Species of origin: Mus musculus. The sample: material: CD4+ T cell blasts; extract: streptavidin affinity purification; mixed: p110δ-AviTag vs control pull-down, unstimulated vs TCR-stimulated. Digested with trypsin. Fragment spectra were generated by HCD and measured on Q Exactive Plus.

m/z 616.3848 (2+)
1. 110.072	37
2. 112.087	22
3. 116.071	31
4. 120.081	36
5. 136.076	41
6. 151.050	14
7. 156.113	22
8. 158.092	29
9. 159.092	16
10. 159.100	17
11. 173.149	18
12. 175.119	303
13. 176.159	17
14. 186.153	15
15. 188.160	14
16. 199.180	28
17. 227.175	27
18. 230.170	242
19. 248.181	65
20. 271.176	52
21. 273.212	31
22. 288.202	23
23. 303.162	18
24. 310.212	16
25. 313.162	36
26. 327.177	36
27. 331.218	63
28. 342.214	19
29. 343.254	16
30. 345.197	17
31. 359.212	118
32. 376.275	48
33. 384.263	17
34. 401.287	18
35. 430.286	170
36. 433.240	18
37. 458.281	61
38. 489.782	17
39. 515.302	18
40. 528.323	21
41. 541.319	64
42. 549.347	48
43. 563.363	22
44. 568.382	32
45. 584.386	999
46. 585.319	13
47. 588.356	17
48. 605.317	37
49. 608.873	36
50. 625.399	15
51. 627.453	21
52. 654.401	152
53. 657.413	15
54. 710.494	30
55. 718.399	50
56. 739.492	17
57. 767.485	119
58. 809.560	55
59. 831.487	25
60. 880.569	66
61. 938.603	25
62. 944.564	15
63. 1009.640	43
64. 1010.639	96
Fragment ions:
175.119 → y1 +R
288.202 → y2 +I
401.287 → y3 +L
627.453 → y5 +LI
359.212 → b1 +(+229.16)-E
458.281 → b2 +V
605.317 → b3 +M(+15.99)
718.399 → b4 +L
831.487 → b5 +I
944.564 → b6 +L
158.092 → y1-17
271.176 → y2-17
384.263 → y3-17
710.494 → y6-64
809.560 → y7-64
541.319 → b3-64
654.401 → b4-64
767.485 → b5-64
880.569 → b6-64
331.218 → a1
430.286 → a2
584.386 → p-64^2
112.087 → imm R-17
230.170 → cleaved tag
Call: (+229.16)-EVM(+15.99)LILIR
Assignment confidence: 0.99
Next best: n/a
Modifications: a TMT 6/10/11-plex tag on the N-terminus and oxidation on M3 | Chemical formula: C53[13C]4H103N12[15N]O14S | Monoisotopic mass: 1230.7573 Da | Precursor error: -1.8 ppm | Share of listed intensity explained: 72% | Bond coverage: 7 of 7 | Taxon: Mus musculus | Observed mass: 1230.755 Da